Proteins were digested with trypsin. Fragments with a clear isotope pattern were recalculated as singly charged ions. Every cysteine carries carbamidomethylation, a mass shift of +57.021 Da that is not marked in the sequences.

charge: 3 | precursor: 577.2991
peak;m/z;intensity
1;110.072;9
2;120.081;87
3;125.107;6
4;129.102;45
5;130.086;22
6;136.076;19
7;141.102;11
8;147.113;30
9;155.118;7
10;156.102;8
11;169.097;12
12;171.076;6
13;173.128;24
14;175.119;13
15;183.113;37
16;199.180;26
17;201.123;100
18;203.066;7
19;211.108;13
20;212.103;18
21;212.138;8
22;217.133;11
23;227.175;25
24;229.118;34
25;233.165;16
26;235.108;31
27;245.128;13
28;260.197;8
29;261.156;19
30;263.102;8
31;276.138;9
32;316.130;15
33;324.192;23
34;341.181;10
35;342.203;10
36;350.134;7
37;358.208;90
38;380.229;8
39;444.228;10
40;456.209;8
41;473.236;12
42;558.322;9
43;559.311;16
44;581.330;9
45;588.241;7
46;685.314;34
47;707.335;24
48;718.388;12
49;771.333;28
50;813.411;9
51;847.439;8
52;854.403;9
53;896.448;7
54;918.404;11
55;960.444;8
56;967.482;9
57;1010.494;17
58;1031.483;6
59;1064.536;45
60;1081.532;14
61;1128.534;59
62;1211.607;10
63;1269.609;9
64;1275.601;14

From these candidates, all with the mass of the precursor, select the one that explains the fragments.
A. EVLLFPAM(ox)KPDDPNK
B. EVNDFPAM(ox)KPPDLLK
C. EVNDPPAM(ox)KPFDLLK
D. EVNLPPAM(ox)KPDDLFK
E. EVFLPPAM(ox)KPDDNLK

A fits best. Matched b and y ions stand at 12 for A, 3 for B, 3 for C, 2 for D and 3 for E.

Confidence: 99%
Ion assignments:
* 120.08 = immonium F
* 129.10 = y1-H2O
* 130.09 = y1-NH3
* 141.10 = int. PA-CO
* 147.11 = y1
* 169.10 = int. PA
* 199.18 = int. LL-CO
* 201.12 = a2
* 211.11 = b2-H2O
* 212.10 = int. PN
* 217.13 = int. FP-CO
* 227.18 = int. LL
* 229.12 = b2
* 245.13 = int. FP
* 261.16 = y2
* 276.14 = int. M(ox)K
* 316.13 = int. PAM(ox)
* 324.19 = b3-H2O
* 341.18 = y3-NH3
* 342.20 = b3
* 358.21 = y3
* 444.23 = int. PAM(ox)K
* 456.21 = y4-NH3
* 473.24 = y4
* 685.31 = y6
* 813.41 = y7
* 896.45 = y8-CH4SO
* 960.44 = y8
* 967.48 = y9-CH4SO
* 1031.48 = y9
* 1064.54 = y10-CH4SO
* 1128.53 = y10
* 1211.61 = y11-CH4SO
* 1275.60 = y11